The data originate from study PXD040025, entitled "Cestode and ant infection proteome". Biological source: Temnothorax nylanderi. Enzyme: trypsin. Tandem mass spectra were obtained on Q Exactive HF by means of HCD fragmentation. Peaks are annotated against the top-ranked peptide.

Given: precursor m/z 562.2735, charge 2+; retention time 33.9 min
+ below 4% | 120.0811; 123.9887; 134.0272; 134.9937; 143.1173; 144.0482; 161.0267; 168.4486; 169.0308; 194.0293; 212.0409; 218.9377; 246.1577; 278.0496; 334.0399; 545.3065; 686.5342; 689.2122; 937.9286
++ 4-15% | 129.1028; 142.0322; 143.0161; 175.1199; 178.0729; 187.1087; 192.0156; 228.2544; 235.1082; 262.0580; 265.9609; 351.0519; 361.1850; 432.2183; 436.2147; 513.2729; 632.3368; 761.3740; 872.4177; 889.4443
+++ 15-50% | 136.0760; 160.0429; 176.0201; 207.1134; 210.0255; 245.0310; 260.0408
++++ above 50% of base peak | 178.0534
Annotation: 136.0760 -> Imm-Y, 207.1134 -> a2, 761.3740 -> y7, 632.3368 -> y6, 889.4443 -> y8, 175.1199 -> y1, 432.2183 -> y4, 235.1082 -> b2, 436.2147 -> y8-H2O²⁺, 361.1850 -> y3, 872.4177 -> y8-NH3, 545.3065 -> y5
Top candidate: AYQESLAADR - 0.99
Modified residues: none | Monoisotopic mass: 1122.5306 Da | Share of listed intensity explained: 23% | Precursor neutral mass: 1122.532 Da